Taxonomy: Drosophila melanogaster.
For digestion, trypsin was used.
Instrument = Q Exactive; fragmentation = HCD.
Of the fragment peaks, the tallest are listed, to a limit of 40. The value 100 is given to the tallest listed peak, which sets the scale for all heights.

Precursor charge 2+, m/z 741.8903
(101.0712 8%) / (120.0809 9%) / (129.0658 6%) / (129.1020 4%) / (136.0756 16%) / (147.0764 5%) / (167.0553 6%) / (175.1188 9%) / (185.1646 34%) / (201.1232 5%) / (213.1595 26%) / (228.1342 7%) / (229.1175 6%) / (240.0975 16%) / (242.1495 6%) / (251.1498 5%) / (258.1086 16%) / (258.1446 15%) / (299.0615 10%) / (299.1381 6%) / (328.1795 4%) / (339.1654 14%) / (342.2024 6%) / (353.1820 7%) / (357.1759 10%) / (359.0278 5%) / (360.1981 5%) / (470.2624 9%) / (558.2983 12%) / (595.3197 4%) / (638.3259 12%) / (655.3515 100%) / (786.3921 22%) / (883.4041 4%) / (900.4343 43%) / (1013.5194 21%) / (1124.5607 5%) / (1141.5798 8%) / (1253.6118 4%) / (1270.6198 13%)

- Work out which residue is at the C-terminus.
  The residue is arginine (R).

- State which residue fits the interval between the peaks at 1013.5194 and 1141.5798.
  Here the gap is 128.0604, a match for glutamine (Q) with its residue mass of 128.0586.

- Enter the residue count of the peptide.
  It has 13 residues.

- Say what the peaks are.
  101.0712 [immonium Q]; 175.1188 [y1]; 185.1646 [a2]; 201.1232 [internal VE-CO]; 213.1595 [b2]; 228.1342 [internal LN]; 229.1175 [internal VE]; 240.0975 [internal EQ-H2O]; 242.1495 [internal QL]; 258.1086 [internal EQ]; 328.1795 [y6²⁺]; 339.1654 [internal VEQ-H2O]; 342.2024 [b3]; 353.1820 [internal PPTG]; 357.1759 [internal VEQ]; 360.1981 [y3]; 470.2624 [b4]; 558.2983 [y5]; 638.3259 [y6-NH3]; 655.3515 [y6]; 786.3921 [y7]; 883.4041 [y8-NH3]; 900.4343 [y8]; 1013.5194 [y9]; 1124.5607 [y10-NH3]; 1141.5798 [y10]; 1270.6198 [y11]

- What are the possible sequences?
  IVEQLNMPPTGQR - 99%

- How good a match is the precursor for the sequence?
  Error in ppm: 0.0 (calculated m/z 741.8903).

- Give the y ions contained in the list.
  y1, y3, y5, y6, y7, y8, y9, y10 and y11.